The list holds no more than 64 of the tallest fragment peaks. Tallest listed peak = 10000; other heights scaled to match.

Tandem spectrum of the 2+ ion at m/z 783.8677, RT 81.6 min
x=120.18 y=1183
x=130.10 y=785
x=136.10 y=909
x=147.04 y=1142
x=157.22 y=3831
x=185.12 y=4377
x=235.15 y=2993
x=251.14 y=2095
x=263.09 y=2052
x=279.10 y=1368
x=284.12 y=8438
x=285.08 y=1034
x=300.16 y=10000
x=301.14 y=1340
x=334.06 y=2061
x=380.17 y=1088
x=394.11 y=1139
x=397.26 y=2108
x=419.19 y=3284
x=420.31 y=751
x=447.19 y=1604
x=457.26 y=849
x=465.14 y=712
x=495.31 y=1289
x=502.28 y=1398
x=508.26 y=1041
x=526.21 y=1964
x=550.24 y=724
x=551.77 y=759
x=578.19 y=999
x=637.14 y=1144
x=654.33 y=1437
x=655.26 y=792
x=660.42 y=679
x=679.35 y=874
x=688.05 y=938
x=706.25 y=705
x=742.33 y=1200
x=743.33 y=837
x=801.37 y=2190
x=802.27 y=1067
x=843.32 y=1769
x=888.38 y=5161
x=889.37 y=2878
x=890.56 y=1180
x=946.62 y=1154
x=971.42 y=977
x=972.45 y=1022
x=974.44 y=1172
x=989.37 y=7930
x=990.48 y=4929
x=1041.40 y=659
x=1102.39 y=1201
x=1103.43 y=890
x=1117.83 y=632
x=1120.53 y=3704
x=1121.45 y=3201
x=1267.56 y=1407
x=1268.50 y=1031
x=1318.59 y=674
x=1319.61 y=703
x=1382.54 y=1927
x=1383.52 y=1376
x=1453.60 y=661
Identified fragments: {"b3": 300.16, "y2": 284.12, "y8": 989.37, "y7": 888.38, "y8+i": 990.48, "b2": 185.12, "a2": 157.22, "y9": 1120.53, "a4": 419.19, "y9+i": 1121.45, "y7+i": 889.37, "y6": 801.37, "y3": 397.26, "y4": 526.21, "y11": 1382.54, "b4": 447.19, "y5": 654.33, "y10": 1267.56, "y11+i": 1383.52, "y8(2+)": 495.31, "y9-H2O": 1102.39, "immonium F": 120.18, "y1": 147.04, "y3-NH3": 380.17, "y6+i": 802.27, "y4-H2O": 508.26, "y10+i": 1268.50, "y8-NH3": 972.45, "b5": 578.19, "y8-H2O": 971.42, "b6": 679.35, "y5+i": 655.26, "y1-NH3": 130.10, "y9-H2O(2+)": 551.77, "a5": 550.24, "y12": 1453.60, "b9": 1041.40}
Plausible peptides:
  LADFMTSFQELHQ | confident
Modified residues: none
Elemental formula: C70H103N17O22S
Bonds covered: 12 of 12
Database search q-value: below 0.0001
Measured neutral mass: 1565.721 Da

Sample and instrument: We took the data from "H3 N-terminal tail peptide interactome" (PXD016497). Material from Xenopus laevis was analysed. Experimental condition: material: egg extract; extract: biotinylated H3.3 N-terminal tail peptide pull-down, streptavidin beads. The peptides come from proteins digested with trypsin. MS2 spectra: HCD, acquired on Orbitrap Fusion. Fragment masses are of low resolution, good to about 0.5 m/z.